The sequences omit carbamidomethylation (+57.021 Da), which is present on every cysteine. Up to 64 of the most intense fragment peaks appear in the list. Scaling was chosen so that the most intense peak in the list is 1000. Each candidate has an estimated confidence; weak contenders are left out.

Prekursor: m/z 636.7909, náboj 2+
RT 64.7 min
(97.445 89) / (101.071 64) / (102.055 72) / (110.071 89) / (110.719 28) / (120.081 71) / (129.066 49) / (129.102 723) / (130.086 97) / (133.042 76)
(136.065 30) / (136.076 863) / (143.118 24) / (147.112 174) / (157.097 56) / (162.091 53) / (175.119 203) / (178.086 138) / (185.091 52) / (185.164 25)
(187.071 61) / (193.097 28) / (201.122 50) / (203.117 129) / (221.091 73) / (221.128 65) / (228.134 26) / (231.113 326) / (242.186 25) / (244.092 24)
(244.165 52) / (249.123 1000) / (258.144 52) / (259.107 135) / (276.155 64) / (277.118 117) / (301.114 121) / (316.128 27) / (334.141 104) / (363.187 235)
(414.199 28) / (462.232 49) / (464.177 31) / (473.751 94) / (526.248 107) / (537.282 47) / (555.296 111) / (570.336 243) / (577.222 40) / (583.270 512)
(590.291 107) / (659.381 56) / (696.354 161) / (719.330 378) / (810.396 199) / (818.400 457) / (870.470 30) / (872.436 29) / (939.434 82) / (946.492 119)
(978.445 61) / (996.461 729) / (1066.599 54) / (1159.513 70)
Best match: [Acetyl]-AYGENIGYSEK
Probability correct: 80%
Ion assignments: 102.055 imm(E); 129.102 y1-H2O; 130.086 y1-NH3; 136.076 imm(Y); 147.112 y1; 187.071 int. GE; 193.097 int. YG-CO; 221.091 int. YG; 228.134 int. NI; 244.092 int. EN; 249.123 a2; 258.144 y2-H2O; 259.107 b2-H2O; 276.155 y2; 277.118 b2; 301.114 int. GEN; 316.128 b3-H2O; 334.141 b3; 363.187 y3; 414.199 int. GENI; 464.177 int. YGEN; 526.248 y4; 577.222 b5; 583.270 y5; 696.354 y6; 810.396 y7; 939.434 y8; 978.445 y9-H2O; 996.461 y9; 1159.513 y10

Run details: The sample was prepared from Mus musculus. Digestion enzyme: trypsin. Data were collected with HCD fragmentation on Q Exactive Plus.